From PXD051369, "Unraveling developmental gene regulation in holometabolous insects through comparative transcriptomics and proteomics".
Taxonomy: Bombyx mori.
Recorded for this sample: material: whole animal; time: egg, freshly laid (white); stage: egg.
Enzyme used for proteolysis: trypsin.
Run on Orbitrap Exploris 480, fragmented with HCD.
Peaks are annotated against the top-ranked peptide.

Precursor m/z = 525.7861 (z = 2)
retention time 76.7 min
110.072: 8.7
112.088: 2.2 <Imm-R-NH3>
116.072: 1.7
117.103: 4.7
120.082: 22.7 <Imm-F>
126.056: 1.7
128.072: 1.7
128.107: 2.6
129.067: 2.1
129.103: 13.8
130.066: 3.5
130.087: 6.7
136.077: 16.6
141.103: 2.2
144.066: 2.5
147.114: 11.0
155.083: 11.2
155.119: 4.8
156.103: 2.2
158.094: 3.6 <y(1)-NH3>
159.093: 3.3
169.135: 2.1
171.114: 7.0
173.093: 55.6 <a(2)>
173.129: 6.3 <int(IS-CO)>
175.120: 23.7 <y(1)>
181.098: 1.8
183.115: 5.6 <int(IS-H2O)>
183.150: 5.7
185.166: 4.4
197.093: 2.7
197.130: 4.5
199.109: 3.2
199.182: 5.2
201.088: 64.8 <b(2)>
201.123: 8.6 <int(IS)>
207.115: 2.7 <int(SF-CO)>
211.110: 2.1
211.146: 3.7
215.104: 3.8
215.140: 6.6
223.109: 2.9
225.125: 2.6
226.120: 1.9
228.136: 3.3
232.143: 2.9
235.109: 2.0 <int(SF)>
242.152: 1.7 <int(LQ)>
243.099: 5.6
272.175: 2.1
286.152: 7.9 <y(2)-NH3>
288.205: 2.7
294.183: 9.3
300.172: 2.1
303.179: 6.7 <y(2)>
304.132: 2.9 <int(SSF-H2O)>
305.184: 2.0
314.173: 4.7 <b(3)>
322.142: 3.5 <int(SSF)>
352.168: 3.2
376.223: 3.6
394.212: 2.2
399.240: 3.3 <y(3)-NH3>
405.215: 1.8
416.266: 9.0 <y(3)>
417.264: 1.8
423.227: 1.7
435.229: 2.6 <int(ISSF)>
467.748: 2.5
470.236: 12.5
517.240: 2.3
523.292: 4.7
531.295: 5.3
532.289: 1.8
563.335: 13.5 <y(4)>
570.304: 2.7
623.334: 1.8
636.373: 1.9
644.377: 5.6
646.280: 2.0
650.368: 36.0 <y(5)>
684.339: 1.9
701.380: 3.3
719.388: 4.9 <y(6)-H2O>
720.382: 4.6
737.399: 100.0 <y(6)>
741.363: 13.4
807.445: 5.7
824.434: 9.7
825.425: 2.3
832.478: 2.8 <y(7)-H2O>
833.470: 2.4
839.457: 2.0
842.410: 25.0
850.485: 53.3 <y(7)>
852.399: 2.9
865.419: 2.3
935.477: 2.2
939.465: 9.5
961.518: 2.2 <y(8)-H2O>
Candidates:
1. AEISSFLQR (0.99)
Elemental formula: C46H75N13O15 | Calculated monoisotopic mass: 1049.5506 Da | Precursor mass error: +6.7 ppm | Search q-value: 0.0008 | Source protein: dipeptidase E (101745104, A0A8R2AK30) | Residues: 26-34 | Neutral mass: 1049.558 Da | Stretches of unproven order: A1-E2